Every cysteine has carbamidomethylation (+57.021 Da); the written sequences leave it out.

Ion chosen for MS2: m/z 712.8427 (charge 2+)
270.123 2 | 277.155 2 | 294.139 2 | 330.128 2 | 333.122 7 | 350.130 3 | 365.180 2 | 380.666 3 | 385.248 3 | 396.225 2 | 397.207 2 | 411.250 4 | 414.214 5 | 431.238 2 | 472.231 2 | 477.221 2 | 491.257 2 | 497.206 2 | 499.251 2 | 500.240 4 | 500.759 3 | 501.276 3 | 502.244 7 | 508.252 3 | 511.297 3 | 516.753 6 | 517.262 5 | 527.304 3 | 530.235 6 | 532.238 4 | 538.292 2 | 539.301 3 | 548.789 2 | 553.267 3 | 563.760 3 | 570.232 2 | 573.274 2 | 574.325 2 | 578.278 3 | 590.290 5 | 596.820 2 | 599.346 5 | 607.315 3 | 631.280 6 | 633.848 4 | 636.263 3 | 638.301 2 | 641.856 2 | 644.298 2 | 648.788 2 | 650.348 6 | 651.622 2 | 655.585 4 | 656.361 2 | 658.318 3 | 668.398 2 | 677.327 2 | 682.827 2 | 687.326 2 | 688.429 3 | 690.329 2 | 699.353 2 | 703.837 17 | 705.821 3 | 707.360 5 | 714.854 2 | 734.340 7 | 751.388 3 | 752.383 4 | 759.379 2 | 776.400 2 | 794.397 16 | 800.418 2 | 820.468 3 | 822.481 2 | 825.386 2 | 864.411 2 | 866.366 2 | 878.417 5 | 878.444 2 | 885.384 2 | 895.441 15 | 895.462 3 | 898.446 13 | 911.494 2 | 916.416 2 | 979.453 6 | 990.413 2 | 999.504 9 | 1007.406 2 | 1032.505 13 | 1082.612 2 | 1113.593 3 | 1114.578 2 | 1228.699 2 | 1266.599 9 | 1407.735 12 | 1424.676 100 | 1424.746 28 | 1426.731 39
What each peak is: 516.753 y8++, 530.235 b5, 590.290 y9++, 631.280 b6, 690.329 y5-NH3, 703.837 precursor-H2O++, 707.360 y5, 794.397 y6, 878.417 y7-NH3, 895.441 y7, 1007.406 b9-H2O, 1032.505 y8, 1266.599 y10, 1424.676 precursor
Top hit: SASFHTSCFRPK
Estimated confidence: 0.99
Runners-up: none close
Precursor mass error: +2.9 ppm
Backbone bonds with an ion: 6 of 11
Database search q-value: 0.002
Protein: Keratin-associated protein 15-1 (Krtap15-1, Q9QZU5)

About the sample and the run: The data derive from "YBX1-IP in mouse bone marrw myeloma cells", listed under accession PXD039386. Species: Mus musculus. Conditions of this sample: material: bone marrow myeloma cells; treatment: immunoprecipitation with anti-YBX1 antibody; extract: YBX1 immunoprecipitate, in-gel trypsin digest. For digestion, trypsin was used. The instrument in this experiment was Q Exactive HF; ions were fragmented by CID.